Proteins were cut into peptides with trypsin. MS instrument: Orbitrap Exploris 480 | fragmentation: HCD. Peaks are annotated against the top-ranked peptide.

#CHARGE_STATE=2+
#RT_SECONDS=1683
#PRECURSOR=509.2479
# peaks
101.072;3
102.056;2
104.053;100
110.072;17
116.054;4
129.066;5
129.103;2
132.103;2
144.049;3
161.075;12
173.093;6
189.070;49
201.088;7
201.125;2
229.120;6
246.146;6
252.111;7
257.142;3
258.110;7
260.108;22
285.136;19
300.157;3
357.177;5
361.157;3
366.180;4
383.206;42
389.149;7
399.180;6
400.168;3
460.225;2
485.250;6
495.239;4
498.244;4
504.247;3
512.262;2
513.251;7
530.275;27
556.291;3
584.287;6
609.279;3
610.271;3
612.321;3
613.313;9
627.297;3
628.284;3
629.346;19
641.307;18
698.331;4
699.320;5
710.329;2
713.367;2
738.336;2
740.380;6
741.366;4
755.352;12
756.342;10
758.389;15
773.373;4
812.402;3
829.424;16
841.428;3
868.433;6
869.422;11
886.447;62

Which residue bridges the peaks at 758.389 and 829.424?
A residue mass of 71.037, that of alanine (A), matches the observed gap of 71.035.

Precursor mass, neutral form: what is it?
M = (m/z − 1.00728) × 2 = 1016.481 Da.

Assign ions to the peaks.
132.103 = y1 +L, 246.146 = y2 +N, 383.206 = y3 +H, 530.275 = y4 +F, 629.346 = y5 +V, 758.389 = y6 +E, 829.424 = y7 +A, 886.447 = y8 +G, 189.070 = b2 +MG, 260.108 = b3 +A, 389.149 = b4 +E, 229.120 = y2-NH3, 366.180 = y3-NH3, 512.262 = y4-H2O, 513.251 = y4-NH3, 612.321 = y5-NH3, 740.380 = y6-H2O, 741.366 = y6-NH3, 812.402 = y7-NH3, 868.433 = y8-H2O, 869.422 = y8-NH3, 161.075 = a2, 361.157 = a4, 101.072 = GA-CO internal, 129.066 = GA internal, 173.093 = AE-CO internal, 201.088 = AE internal, 252.111 = HN internal, 257.142 = FH-CO internal, 258.110 = GAE internal, 285.136 = FH internal, 300.157 = AEV internal, 357.177 = GAEV internal, 399.180 = FHN internal, 102.056 = immonium E, 104.053 = immonium M, 110.072 = immonium H

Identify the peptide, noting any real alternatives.
MGAEVFHNL
Certainty: confident
Competing matches: none

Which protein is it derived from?
Enolase (eno, A0A1M6C4K1, Desulfofundulus thermosubterraneus), residues 182 to 190.

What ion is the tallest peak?
m/z 104.053 is due to immonium M, that is, the immonium ion of methionine.

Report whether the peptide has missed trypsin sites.
The peptide contains none.